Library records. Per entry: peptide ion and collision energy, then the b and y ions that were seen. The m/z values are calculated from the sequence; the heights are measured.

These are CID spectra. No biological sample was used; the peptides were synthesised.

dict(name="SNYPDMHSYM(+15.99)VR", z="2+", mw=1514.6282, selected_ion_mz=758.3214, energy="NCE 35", moz=np.array([274.187, 365.146, 404.692, 421.223, 423.166, 462.198, 470.212, 527.726, 548.214, 576.252, 577.225, 584.286, 621.731, 657.784, 671.266, 671.318, 708.266, 808.377, 845.325, 932.357, 939.418, 1054.444, 1095.420, 1151.497, 1242.455, 1314.561, 1341.524]), RelativeIntensity=np.array([15, 77, 36, 43, 5, 10, 94, 64, 10, 999, 70, 93, 6, 287, 205, 205, 53, 197, 106, 39, 143, 50, 32, 415, 15, 14, 27]), ann=["y(2)", "b(3)", "y(6)++", "y(3)", "b(7)++", "b(4)", "y(7)++", "y(8)++", "b(9)++", "y(9)++", "b(5)", "y(4)", "b(10)++", "y(10)++", "b(11)++", "y(5)", "b(6)", "y(6)", "b(7)", "b(8)", "y(7)", "y(8)", "b(9)", "y(9)", "b(10)", "y(10)", "b(11)"])

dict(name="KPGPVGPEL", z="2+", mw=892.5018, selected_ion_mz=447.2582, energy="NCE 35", moz=np.array([132.102, 226.155, 240.152, 261.145, 268.663, 283.176, 317.190, 358.197, 380.229, 381.711, 415.219, 479.298, 514.287, 536.319, 611.340, 633.372, 668.361, 762.414, 765.414]), RelativeIntensity=np.array([113, 465, 5, 17, 1, 39, 21, 113, 24, 437, 327, 374, 13, 172, 25, 57, 499, 999, 19]), ann=["y(1)", "b(2)", "b(5)++", "y(2)", "b(6)++", "b(3)", "b(7)++", "y(3)", "b(4)", "b(8)++", "y(4)", "b(5)", "y(5)", "b(6)", "y(6)", "b(7)", "y(7)", "b(8)", "y(8)"])

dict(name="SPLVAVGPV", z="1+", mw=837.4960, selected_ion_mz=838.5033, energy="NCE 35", moz=np.array([272.160, 298.176, 371.229, 397.245, 442.266, 468.282, 541.334, 567.350, 624.372, 654.419, 721.424, 751.471]), RelativeIntensity=np.array([35, 36, 21, 84, 110, 454, 51, 999, 766, 13, 43, 4]), ann=["y(3)", "b(3)", "y(4)", "b(4)", "y(5)", "b(5)", "y(6)", "b(6)", "b(7)", "y(7)", "b(8)", "y(8)"])

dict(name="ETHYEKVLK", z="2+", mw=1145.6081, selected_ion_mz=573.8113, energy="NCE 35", moz=np.array([231.098, 244.184, 260.197, 359.265, 368.156, 390.237, 394.682, 444.217, 458.766, 487.360, 500.759, 509.290, 531.220, 616.403, 660.262, 779.466, 788.357, 887.426, 916.525, 1000.510, 1017.573]), RelativeIntensity=np.array([5, 3, 90, 60, 74, 2, 15, 6, 999, 185, 134, 506, 50, 168, 72, 356, 34, 61, 63, 207, 11]), ann=["b(2)", "y(4)++", "y(2)", "y(3)", "b(3)", "y(6)++", "b(6)++", "b(7)++", "y(7)++", "y(4)", "b(8)++", "y(8)++", "b(4)", "y(5)", "b(5)", "y(6)", "b(6)", "b(7)", "y(7)", "b(8)", "y(8)"])